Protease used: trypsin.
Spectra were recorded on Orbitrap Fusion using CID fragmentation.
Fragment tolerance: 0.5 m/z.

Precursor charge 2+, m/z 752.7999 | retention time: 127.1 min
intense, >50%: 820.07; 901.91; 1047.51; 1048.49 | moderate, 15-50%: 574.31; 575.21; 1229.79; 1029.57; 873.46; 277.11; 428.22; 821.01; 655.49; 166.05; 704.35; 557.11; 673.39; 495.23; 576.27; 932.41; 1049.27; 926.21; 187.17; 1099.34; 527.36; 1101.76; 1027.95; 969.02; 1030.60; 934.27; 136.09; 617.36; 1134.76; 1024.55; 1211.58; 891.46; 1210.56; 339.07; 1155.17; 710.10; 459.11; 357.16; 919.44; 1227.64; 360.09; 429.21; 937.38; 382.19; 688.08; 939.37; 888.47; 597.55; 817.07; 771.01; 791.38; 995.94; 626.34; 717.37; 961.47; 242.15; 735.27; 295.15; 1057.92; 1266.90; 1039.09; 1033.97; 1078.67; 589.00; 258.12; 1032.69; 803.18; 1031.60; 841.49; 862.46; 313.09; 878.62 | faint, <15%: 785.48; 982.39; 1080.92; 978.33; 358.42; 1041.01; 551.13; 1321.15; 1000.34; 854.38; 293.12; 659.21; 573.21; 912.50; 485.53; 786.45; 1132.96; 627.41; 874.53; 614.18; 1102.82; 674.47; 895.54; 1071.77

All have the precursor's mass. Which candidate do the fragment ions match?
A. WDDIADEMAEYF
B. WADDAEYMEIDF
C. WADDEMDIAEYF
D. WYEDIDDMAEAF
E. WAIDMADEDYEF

E, i.e. WAIDMADEDYEF. b and y ions matched in the spectrum: 2 for A, 5 for B, 5 for C, 3 for D and 13 for E.

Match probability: 99%
Interpreted peaks:
mz,ion
166.05,y1
295.15,y2
573.21,y4
888.47,y7
258.12,b2
617.36,b5
803.18,b7
932.41,b8
1047.51,b9
1210.56,b10
136.09,Imm-Y
1048.49,b9 isotope